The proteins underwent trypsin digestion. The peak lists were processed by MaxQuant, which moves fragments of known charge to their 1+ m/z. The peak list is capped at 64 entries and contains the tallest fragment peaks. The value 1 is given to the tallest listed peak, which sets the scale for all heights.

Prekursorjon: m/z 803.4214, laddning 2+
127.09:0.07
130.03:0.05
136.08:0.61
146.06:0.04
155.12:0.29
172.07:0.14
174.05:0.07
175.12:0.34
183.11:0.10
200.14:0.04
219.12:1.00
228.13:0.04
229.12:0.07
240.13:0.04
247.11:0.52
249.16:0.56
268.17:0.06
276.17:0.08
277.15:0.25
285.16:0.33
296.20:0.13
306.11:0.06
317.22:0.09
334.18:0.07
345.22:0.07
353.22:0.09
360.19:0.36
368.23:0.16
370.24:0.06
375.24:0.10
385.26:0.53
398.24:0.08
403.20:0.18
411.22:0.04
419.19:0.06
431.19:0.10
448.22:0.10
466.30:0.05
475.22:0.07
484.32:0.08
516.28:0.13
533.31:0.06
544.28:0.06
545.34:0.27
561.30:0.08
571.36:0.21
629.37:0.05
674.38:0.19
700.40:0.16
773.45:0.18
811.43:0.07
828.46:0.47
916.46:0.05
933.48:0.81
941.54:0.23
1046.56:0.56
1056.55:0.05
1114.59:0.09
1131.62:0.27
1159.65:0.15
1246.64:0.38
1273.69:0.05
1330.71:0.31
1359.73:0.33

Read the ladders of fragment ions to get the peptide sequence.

For precursor m/z 803.4214 and charge 2+: neutral mass 1604.828 Da.

Starting from water plus a proton (19.018), the y series reads from the C-terminus:
y1 175.12: +156.10 = R
y3 385.26: +210.14 = a gap that may be L/I + P (this step gives no order)
y4 484.32: +99.06 = V
y5 571.36: +87.04 = S
y6 700.40: +129.04 = E
y7 828.46: +128.06 = Q
y8 941.54: +113.08 = L/I
y9 1131.62: +190.08 = W(+3.99)
y10 1246.64: +115.02 = D
y11 1359.73: +113.09 = L/I
Remaining mass between the last y ion and MH+: 246.11 = a gap that may be M(+15.99) + V (this step gives no order)

b-ion series, N-terminus onward, starting at 1.007 (a proton):
b2 247.11: +246.10 = a gap that may be M(+15.99) + V (this step gives no order)
b3 360.19: +113.08 = L/I
b4 475.22: +115.03 = D

Combined: {246.10}LDW[+3.9949]LQESV{210.14}R. These steps give only the mass of each gap. Leu and Ile weigh the same, so both are written L.

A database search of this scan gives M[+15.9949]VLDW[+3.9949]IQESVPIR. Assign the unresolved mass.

246.10 = M[+15.9949]V (calculated 246.104)
210.14 = PI (calculated 210.137)
Peptide mass: 1604.823 Da (calculated).

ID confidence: good, 90%
Matched peaks: y1 at 175.12, y3 at 385.26, y4 at 484.32, y5 at 571.36, y6 at 700.40, y7 at 828.46, y8 at 941.54, y9 at 1131.62, y10 at 1246.64, y11 at 1359.73, b2 at 247.11, b3 at 360.19, b4 at 475.22, y3-NH3 at 368.23, y7-NH3 at 811.43, y9-NH3 at 1114.59, b2-CH4SO at 183.11, b3-CH4SO at 296.20, b4-CH4SO at 411.22, a2 at 219.12, internal LD at 229.12, internal DW[+3.9949] at 306.11, internal LDW[+3.9949] at 419.19